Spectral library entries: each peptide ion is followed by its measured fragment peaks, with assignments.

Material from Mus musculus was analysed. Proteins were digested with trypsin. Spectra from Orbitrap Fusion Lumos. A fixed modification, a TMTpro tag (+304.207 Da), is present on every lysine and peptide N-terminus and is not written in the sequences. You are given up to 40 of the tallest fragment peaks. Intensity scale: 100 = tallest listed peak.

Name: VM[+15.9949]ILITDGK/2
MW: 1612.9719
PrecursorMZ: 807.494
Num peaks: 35
110.071 6
121.566 6
151.085 7
167.857 7
179.605 9
230.169 16
233.179 12
233.969 8
240.177 9
305.214 29 intact tag
312.250 9
319.194 13
321.209 100
376.287 32 a_1
404.283 30 b_1
451.319 36 y_1
487.320 17 b_2-CH4SO
508.341 27 y_2
551.313 9 b_2
561.678 10
600.405 13 b_3-CH4SO
713.487 16 b_4-CH4SO
724.418 13 y_4
771.318 10
777.483 11 b_4
826.571 17 b_5-CH4SO
837.497 15 y_5
951.595 11
1337.836 10
1388.849 23
1392.846 11
1394.868 17
1453.850 20
1459.868 14
1549.975 47
Reliability: 99%